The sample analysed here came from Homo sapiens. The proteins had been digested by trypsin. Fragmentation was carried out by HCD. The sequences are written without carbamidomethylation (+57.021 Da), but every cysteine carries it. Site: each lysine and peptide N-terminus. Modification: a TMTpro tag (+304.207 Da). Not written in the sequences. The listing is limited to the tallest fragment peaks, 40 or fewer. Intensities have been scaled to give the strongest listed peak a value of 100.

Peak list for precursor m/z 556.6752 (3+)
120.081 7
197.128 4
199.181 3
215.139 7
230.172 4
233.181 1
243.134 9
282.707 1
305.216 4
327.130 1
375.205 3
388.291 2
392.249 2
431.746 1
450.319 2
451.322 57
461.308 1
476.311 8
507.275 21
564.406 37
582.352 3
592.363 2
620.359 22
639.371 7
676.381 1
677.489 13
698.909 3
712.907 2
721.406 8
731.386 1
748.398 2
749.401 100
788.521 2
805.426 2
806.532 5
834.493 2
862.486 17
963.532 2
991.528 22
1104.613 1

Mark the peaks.
y(1): 451.322
y(2): 564.406
y(2)^2: 282.707
y(3): 677.489
y(4): 806.532
b(1): 392.249
b(2): 507.275
b(3): 620.359
b(4): 749.401
b(5): 862.486
b(6): 991.528
b(7): 1104.613
y(4)-18: 788.521
b(4)-18: 731.386
a(3): 592.363
a(4): 721.406
a(5): 834.493
a(6): 963.532
int(LE-28): 215.139
int(LE): 243.134
intact tag: 305.216

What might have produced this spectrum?
SDLEIELLK, secure, 99%

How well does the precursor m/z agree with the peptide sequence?
Theory gives m/z 556.6740; the error is then +2.1 ppm.

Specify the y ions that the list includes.
y1, y2, y3 and y4.

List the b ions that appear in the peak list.
b1, b2, b3, b4, b5, b6 and b7.

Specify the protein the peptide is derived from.
Protein FAM107B (FAM107B, Q9H098), residues 78 to 86.